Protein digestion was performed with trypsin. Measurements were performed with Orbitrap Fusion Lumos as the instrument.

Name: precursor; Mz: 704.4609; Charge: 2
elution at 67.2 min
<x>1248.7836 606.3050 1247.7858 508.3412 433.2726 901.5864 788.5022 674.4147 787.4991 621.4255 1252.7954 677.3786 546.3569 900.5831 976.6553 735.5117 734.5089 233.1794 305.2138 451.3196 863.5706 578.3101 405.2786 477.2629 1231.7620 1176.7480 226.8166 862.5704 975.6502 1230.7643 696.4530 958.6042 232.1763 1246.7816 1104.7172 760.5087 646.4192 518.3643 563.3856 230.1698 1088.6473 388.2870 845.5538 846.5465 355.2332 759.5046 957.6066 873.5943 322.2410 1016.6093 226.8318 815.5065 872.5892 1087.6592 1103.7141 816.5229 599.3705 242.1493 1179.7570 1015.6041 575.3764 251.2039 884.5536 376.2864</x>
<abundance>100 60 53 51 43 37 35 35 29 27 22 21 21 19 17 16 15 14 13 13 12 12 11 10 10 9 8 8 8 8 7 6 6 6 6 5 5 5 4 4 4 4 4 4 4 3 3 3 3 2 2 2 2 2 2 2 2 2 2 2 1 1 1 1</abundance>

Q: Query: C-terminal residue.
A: It is lysine (K).

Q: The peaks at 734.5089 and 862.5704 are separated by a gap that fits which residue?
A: The gap comes to 128.0615. The residue that fits is glutamine (Q), residue mass 128.0586.

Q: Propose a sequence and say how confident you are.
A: [TMTpro]-QLQLIGK[TMTpro] (high)

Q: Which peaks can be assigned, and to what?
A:
tag ion	305.2138
internal LQL	355.2332
a(1)	405.2786
b(1)	433.2726
y(1)	451.3196
y(2)	508.3412
a(2)	518.3643
b(2)	546.3569
y(3)	621.4255
a(3)	646.4192
b(3)	674.4147
y(4)	734.5089
a(4)	759.5046
b(4)	787.4991
y(5)	862.5704
a(5)	872.5892
b(5)	900.5831
b(6)	957.6066
y(6)	975.6502

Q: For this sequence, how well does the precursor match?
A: Error in ppm: -2.4 (calculated m/z 704.4626).

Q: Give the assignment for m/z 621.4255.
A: The peak at m/z 621.4255 is the ion y(3), which here means the last 3 residues (IGK), charge 1+.